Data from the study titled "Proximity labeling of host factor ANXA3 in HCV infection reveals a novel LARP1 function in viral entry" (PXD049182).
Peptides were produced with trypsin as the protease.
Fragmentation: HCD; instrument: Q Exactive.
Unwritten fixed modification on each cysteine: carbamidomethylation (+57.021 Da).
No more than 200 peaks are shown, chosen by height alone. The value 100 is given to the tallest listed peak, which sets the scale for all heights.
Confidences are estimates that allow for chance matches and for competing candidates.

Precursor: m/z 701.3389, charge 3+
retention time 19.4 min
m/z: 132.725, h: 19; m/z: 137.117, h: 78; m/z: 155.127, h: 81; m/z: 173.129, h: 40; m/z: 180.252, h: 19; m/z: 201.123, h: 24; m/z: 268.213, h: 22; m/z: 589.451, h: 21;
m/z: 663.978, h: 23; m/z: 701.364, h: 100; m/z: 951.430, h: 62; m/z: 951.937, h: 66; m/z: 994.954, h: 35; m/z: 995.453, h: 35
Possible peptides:
1. LSSGNEENK[Label:13C(6)15N(2)]K[Label:13C(6)15N(2)]EEDNDEIK[Label:13C(6)15N(2)] | 60%
Fragment matches: 155.127 y1+, 137.117 y1-H2O+, 951.937 y16++ iso1, 951.430 y16++, 173.129 a2+, 995.453 y17++ iso1, 994.954 y17++, 201.123 b2+, 268.213 y2+